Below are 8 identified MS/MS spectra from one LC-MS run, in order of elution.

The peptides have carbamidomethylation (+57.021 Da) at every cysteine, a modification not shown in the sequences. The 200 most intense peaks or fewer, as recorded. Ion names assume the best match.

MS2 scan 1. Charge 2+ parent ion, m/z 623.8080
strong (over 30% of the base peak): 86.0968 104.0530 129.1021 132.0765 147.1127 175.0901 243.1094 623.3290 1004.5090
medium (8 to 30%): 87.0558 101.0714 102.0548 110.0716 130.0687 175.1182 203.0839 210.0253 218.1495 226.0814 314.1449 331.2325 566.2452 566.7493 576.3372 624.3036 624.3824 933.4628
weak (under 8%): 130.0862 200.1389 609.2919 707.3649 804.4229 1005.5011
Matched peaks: 147.1127: y1; 218.1495: y2; 331.2325: y3; 804.4229: y7; 933.4628: y8; 1004.5090: y9; 243.1094: b2; 314.1449: b3; 129.1021: y1-H2O; 130.0862: y1-NH3; 200.1389: y2-H2O; 226.0814: b2-NH3; 87.0558: a1; 86.0968: Imm-L/I; 101.0714: Imm-Q; 102.0548: Imm-E
What it could be:
  NQAECEALLAK 0.99

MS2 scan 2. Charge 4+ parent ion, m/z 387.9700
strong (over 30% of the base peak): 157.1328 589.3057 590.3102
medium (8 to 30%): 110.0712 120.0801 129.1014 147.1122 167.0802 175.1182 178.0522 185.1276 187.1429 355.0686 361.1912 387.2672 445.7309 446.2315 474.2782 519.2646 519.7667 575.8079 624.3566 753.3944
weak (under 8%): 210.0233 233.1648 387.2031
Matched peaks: 175.1182: y1; 624.3566: y5; 753.3944: y6; 445.7309: y7++; 519.2646: y8++; 575.8079: y9++; 185.1276: b2; 157.1328: a2; 110.0712: Imm-H; 120.0801: Imm-F; 446.2315: y7++ iso1; 519.7667: y8++ iso1
What it could be:
  LATLIFHELAHQR 0.99

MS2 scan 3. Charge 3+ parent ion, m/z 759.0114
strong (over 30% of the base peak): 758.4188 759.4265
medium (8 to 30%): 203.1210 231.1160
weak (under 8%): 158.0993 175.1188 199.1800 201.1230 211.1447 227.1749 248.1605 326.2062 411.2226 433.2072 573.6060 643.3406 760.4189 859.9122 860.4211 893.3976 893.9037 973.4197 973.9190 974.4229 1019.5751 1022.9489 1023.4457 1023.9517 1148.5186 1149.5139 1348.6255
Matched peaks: 248.1605: y2; 411.2226: y3; 1148.5186: y9; 1348.6255: y11; 893.3976: y15++; 973.4197: y16++; 1022.9489: y17++; 231.1160: b2; 203.1210: a2; 201.1230: SI internal; 893.9037: y15++ iso1; 973.9190: y16++ iso1; 974.4229: y16++ iso2; 1023.4457: y17++ iso1; 1023.9517: y17++ iso2; 1149.5139: y9 iso1
What it could be:
  MVVCWGGHSISTEEYQYTK 0.90

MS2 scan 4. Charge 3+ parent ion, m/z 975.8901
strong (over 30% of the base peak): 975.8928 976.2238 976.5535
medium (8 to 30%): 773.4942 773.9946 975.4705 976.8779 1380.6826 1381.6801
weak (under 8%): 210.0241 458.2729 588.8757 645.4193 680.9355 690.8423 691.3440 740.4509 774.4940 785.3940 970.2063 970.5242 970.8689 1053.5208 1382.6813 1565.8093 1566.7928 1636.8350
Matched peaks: 1053.5208: y8; 1380.6826: y11; 690.8423: y11++; 1565.8093: y13; 1636.8350: y14; 458.2729: b4; 588.8757: b11++; 645.4193: b12++; 680.9355: b13++; 773.4942: b15++; 970.2063: parent-NH3+++; 975.8928: parent+++; 691.3440: y11++ iso1; 773.9946: b15++ iso1; 774.4940: b15++ iso2; 976.2238: parent+++ iso1; 976.5535: parent+++ iso2; 1381.6801: y11 iso1; 1382.6813: y11 iso2
What it could be:
  STRLPGKPLLLIAGKPMVQHVWEQAR 0.90

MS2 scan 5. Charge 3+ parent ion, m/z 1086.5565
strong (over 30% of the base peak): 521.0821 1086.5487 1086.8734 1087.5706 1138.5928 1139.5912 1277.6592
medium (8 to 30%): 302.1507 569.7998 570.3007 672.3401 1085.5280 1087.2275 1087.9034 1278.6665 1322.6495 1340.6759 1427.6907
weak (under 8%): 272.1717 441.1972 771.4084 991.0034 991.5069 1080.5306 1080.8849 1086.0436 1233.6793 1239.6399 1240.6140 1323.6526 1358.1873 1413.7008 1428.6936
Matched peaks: 672.3401: y6; 771.4084: y7; 1138.5928: y11; 569.7998: y11++; 1239.6399: y12; 1340.6759: y13; 991.0034: y19++; 1322.6495: y26++; 1358.1873: y27++; 302.1507: b3; 1277.6592: b13; 1413.7008: y28-NH3++; 1080.8849: parent-NH3+++; 1086.5487: parent+++; 441.1972: PVDE internal; 570.3007: y11++ iso1; 991.5069: y19++ iso1; 1139.5912: y11 iso1; 1278.6665: b13 iso1
What it could be:
  GMLLQAGAEHLGVPVDELSTTPGNVVHTTTGR 0.90

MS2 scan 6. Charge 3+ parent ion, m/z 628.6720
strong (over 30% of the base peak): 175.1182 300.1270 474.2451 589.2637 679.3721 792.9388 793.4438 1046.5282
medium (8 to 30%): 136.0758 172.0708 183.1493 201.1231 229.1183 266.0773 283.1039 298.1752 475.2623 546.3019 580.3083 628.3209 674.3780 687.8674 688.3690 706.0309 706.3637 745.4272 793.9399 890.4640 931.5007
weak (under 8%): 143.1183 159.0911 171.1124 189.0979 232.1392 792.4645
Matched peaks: 175.1182: y1; 232.1392: y2; 674.3780: y6; 745.4272: y7; 931.5007: y8; 1046.5282: y9; 687.8674: y12++; 792.9388: y14++; 172.0708: b2; 300.1270: b3; 283.1039: b3-NH3; 143.1183: IG-CO internal; 171.1124: IG internal; 201.1231: IS internal; 298.1752: PIS internal; 159.0911: Imm-W; 688.3690: y12++ iso1; 793.4438: y14++ iso1; 793.9399: y14++ iso2
What it could be:
  NGQPISLKDWASELIGR 0.99

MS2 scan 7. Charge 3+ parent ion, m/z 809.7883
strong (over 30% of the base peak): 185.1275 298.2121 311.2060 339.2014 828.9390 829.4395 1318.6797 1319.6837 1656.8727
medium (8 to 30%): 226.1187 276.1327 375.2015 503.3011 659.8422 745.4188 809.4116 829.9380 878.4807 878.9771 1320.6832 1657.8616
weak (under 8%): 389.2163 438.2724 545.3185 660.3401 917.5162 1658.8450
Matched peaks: 503.3011: y4; 1318.6797: y11; 659.8422: y11++; 1656.8727: y15; 828.9390: y15++; 878.4807: y16++; 185.1275: b2; 298.2121: b3; 389.2163: y3-NH3; 226.1187: QP internal; 276.1327: FQ internal; 339.2014: PAGL internal; 375.2015: FQV internal; 660.3401: y11++ iso1; 829.4395: y15++ iso1; 829.9380: y15++ iso2; 878.9771: y16++ iso1; 1319.6837: y11 iso1; 1320.6832: y11 iso2
What it could be:
  ALLFQVVPAGLPYDVVNQPMKK 0.90

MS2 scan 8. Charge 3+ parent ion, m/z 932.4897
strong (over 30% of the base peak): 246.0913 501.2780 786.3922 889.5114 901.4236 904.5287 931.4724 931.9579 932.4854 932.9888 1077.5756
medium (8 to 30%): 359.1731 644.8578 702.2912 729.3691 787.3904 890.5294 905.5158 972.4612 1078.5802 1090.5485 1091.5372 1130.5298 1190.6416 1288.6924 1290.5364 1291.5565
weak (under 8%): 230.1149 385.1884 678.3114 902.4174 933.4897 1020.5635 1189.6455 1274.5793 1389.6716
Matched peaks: 889.5114: y9; 1020.5635: y10; 1077.5756: y11; 1190.6416: y12; 904.5287: b9; 1189.6455: b12; 1288.6924: b13; 644.8578: b13++; 359.1731: GVMA internal; 385.1884: VPMG internal; 1078.5802: y11 iso1
What it could be:
  HLGVPTVTVPMGVMADIGMPVGLTFAGK 0.90

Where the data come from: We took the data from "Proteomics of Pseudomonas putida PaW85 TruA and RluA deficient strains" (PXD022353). Species sampled: Pseudomonas putida KT2440. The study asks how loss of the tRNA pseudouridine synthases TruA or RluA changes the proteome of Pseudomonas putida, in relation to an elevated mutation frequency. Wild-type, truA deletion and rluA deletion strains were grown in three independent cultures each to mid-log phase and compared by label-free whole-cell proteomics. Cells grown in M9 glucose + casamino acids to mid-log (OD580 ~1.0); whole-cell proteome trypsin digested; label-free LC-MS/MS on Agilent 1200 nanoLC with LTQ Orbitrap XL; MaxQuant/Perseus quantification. Sample details: strain: PaW85 (KT2440 isogenic); material: whole cells; genotype: wild type; medium: M9 glucose + casamino acids; time: mid-log phase. Peptides were generated by digestion with trypsin. The peptides were measured on LTQ Orbitrap XL.